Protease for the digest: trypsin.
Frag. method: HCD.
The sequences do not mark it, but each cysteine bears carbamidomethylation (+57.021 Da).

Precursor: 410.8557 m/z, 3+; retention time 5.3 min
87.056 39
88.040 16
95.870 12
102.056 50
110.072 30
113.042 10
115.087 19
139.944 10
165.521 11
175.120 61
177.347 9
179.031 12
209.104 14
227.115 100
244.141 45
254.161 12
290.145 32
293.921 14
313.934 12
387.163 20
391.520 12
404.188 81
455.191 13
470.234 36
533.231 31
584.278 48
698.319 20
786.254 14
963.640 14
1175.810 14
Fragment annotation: 175.120 -> y1 +R; 290.145 -> y2 +D; 404.188 -> y3 +N; 533.231 -> y4 +E; 244.141 -> b2 +SR; 470.234 -> b4 +PE; 584.278 -> b5 +N; 698.319 -> b6 +N; 387.163 -> y3-17; 227.115 -> b2-17; 254.161 -> RP internal; 455.191 -> PENN internal; 87.056 -> imm N; 88.040 -> imm D; 102.056 -> imm E
Candidate peptides:
1. SRPENNENDR (0.99)
Formula: C46H75N19O21
Precursor mass error: +5.5 ppm
Peptide ends: one end was not made by the enzyme
Residues the ladder does not order: S1-R2, P3-E4